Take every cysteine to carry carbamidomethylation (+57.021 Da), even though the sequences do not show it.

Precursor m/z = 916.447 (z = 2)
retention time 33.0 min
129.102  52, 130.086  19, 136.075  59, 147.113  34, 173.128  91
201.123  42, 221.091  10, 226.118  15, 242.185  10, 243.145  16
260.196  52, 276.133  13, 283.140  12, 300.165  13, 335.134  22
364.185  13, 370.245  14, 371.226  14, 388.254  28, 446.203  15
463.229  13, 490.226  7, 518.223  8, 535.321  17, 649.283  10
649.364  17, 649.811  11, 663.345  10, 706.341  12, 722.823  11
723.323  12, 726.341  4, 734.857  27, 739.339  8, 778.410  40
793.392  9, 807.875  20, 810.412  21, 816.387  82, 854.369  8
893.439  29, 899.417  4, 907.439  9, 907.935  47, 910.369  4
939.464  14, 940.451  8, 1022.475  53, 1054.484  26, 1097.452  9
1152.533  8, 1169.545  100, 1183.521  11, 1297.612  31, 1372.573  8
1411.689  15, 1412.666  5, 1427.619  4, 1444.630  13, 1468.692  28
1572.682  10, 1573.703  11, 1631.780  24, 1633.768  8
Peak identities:
* 1169.55 = y9
* 173.13 = a2
* 816.39 = y13++
* 136.08 = Y immonium
* 1022.48 = y8
* 129.10 = y1-H2O
* 260.20 = y2
* 907.94 = p-NH3++
* 201.12 = b2
* 778.41 = y6
* 147.11 = y1
* 893.44 = y7
* 1468.69 = y12
* 388.25 = y3
* 734.86 = y12++
* 1054.48 = b9
* 1631.78 = y13
* 335.13 = int(YGN)
* 810.41 = b7
* 807.88 = y13-NH3++
* 130.09 = y1-NH3
* 649.36 = y5
* 535.32 = y4
* 243.15 = int(NK)
* 1411.69 = y11
* 371.23 = y3-NH3
* 939.46 = b8
* 370.25 = y3-H2O
* 300.17 = int(GNK)
* 463.23 = int(YGNK)
* 1444.63 = b12
* 276.13 = int(FQ)
* 364.19 = b3
* 706.34 = y11++
* 723.32 = b12++ iso1
* 722.82 = b12++
* 1183.52 = b10
* 649.28 = b11++
* 663.35 = b6
* 221.09 = int(YG)
* 1572.68 = b13
* 242.19 = y2-H2O
* 907.44 = p-H2O++
* 793.39 = b7-NH3
* 1152.53 = y9-NH3
* 518.22 = b5-NH3
* 1427.62 = b12-NH3
* 726.34 = y12-NH3++
Matches: {"SIYGNKFEDENFQLK": "firm"}
Modified residues: none; Elemental formula: C83H122N20O27; Calculated monoisotopic mass: 1830.8788 Da; Organism: Nezara viridula; Observed mass: 1830.879 Da

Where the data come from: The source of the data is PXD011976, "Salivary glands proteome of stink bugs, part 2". Source organism: Nezara viridula. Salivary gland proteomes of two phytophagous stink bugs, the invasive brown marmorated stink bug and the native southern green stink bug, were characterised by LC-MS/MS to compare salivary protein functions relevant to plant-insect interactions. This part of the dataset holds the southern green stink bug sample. Experimental condition: material: salivary glands; sex and stage: mature female; extract: soluble protein extract, trypsin digest. Proteins were subjected to digestion with trypsin. The instrument used was Q Exactive Plus.